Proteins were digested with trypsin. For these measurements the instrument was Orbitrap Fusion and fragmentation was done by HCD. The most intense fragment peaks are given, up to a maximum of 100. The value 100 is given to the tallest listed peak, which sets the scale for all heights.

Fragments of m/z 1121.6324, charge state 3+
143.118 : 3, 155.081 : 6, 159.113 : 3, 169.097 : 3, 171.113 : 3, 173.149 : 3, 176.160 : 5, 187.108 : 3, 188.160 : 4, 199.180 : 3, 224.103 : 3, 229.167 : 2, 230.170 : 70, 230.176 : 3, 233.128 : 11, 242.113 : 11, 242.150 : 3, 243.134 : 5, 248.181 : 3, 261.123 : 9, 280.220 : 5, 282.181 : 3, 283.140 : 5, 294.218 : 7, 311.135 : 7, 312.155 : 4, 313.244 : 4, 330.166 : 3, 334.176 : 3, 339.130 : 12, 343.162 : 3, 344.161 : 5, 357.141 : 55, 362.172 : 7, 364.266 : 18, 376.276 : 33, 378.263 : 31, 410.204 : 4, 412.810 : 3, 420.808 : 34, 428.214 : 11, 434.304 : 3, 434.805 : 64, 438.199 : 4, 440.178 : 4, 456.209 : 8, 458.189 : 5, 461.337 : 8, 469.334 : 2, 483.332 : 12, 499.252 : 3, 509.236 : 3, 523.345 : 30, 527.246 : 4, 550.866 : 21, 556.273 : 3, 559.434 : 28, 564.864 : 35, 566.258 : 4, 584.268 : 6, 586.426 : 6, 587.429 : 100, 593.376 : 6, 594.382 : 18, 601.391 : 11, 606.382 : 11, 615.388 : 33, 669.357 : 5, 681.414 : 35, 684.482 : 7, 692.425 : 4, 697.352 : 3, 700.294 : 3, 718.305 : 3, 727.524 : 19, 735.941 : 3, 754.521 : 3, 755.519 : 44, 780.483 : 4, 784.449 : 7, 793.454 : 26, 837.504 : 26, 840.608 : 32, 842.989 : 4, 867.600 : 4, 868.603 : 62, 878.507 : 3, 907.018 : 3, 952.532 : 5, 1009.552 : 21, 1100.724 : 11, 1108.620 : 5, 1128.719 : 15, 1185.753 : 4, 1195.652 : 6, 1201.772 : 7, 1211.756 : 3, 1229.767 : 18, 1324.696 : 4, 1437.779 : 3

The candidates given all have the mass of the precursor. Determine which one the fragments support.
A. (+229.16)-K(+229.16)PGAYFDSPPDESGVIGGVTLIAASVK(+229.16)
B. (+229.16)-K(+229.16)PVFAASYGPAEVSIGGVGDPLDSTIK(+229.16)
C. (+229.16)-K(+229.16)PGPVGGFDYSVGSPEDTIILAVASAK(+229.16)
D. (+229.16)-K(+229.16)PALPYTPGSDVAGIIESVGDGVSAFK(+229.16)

Result: D, (+229.16)-K(+229.16)PALPYTPGSDVAGIIESVGDGVSAFK(+229.16). Counting the matched b and y ions gives 5 for A, 5 for B, 5 for C and 30 for D.

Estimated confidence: confident
Annotated peaks: b(1) 587.429; intact tag 230.170; b(4) 2+ 434.805; b(4) 868.603; internal-PGSD 357.141; b(3) 755.519; y(4) 681.414; b(6) 2+ 564.864; b(7) 2+ 615.388; y(1) 376.276; a(4) 840.608; b(3) 2+ 378.263; y(2) 523.345; a(1) 559.434; b(11) 2+ 793.454; y(6) 837.504; y(8) 1009.552; a(3) 727.524; y(3) 594.382; b(7) 1229.767; b(6) 1128.719; b(5) 2+ 483.332; b(7)-H2O 2+ 606.382; internal-PGS 242.113; a(6) 1100.724; internal-PY-CO 233.128; internal-PY 261.123; internal-PGSDV 456.209; internal-PYT 362.172; b(2) 684.482; a(7) 1201.772; b(11)-H2O 2+ 784.449; b(1) 2+ 294.218; y(10) 1195.652; internal-PG 155.081; y(7) 952.532; y(9) 1108.620; internal-IE 243.134; internal-PYT-H2O 344.161; internal-IES-H2O 312.155; b(12) 2+ 842.989; y(11) 1324.696; internal-PGSDVA 527.246; y(5) 780.483; b(9) 2+ 692.425; b(14) 2+ 907.018; internal-PA 169.097; internal-TPGS 343.162; internal-PGS-H2O 224.103; internal-SV 187.108; b(10) 2+ 735.941; b(13) 2+ 878.507; b(7)-H2O 1211.756; internal-SV-CO 159.113; internal-IES 330.166; y(12) 1437.779; internal-VA 171.113; internal-PAL 282.181; internal-AGI 242.150; internal-VA-CO 143.118